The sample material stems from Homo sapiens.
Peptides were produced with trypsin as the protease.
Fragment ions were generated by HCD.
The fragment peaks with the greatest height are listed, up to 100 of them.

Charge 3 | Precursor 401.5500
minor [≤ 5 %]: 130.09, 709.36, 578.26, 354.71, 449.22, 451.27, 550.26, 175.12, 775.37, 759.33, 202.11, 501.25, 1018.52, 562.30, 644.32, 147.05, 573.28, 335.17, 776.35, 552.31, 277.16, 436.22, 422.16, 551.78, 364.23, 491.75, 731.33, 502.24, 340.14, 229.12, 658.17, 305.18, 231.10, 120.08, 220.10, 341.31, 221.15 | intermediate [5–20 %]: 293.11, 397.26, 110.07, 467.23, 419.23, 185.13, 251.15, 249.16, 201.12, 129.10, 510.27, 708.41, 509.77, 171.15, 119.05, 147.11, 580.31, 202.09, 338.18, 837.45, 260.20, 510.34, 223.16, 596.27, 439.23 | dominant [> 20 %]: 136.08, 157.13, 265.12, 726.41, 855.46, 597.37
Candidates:
- ALYEQ[+0.9840]SLHIK, 90%
PTMs: deamidation on Q5
Chemical formula: C55H87N13O17
Calculated monoisotopic mass: 1201.6343 Da
Precursor error: -5.1 ppm
Share of listed intensity explained: 84%
Backbone bonds with an ion: 8 of 9
Protein: COP9 signalosome complex subunit 2 (COPS2, P61201)
Observed mass: 1201.628 Da
Residues the ladder does not order: A1-L2
Ion assignments:
110.07  Imm-H
129.10  y1-H2O
130.09  y1-NH3
136.08  Imm-Y
147.11  y1
157.13  a2
185.13  b2
201.12  int(SL)
223.16  int(LH-CO)
249.16  int(LY-CO)
251.15  int(LH)
260.20  y2
265.12  int(YE-CO)
277.16  int(LY)
293.11  int(YE)
338.18  int(SLH)
354.71  y6-H2O²⁺
364.23  int(LHI)
397.26  y3
419.23  y7-H2O²⁺
422.16  int(YEQ[+0.9840])
451.27  int(SLHI)
467.23  int(Q[+0.9840]SLH)
501.25  y8-NH3²⁺
509.77  y8²⁺
510.27  y8²⁺ iso1
510.34  y4
597.37  y5
708.41  y6-H2O
726.41  y6
837.45  y7-H2O
855.46  y7
1018.52  y8